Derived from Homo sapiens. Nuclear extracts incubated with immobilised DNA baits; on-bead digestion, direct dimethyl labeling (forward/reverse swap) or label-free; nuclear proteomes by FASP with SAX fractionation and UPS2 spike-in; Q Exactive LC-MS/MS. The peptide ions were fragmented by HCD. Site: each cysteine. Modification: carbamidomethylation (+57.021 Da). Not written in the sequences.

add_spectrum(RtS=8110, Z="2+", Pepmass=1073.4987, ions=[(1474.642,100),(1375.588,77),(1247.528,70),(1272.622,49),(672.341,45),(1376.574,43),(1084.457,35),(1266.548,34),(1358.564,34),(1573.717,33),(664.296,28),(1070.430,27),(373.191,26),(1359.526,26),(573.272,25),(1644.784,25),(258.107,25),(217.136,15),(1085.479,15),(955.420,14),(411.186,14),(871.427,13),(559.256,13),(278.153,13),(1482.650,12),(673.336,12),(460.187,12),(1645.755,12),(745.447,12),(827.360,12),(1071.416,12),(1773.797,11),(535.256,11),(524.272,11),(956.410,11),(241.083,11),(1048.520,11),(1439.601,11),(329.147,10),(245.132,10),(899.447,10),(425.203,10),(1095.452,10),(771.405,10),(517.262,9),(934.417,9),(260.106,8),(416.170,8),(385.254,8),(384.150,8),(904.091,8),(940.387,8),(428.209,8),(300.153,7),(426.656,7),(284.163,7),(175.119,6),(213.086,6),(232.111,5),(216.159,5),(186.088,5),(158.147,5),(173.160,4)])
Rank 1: IMQEAVVQYEQYEQEMK
Conf.: very high, 99%
Calculated monoisotopic mass: 2144.9758 Da
Explained intensity: 55%
Taxon: Homo sapiens
Neutral mass: 2144.983 Da
Residues whose order the peaks leave open: I1-M2, E4-A5, Q14-E15, M16-K17
Fragment ions:
217.136	a2
232.111	int(MQ-28)
245.132	b2
258.107	int(QE)
260.106	int(MQ)
278.153	y2
300.153	int(EAV)
329.147	int(QEA)
373.191	b3
460.187	int(MQEA)
535.256	y4
573.272	b5
664.296	y5
672.341	b6
771.405	b7
827.360	y6
955.420	y7
1084.457	y8
1247.528	y9
1358.564	y10-17
1375.588	y10
1474.642	y11
1573.717	y12
1773.797	y14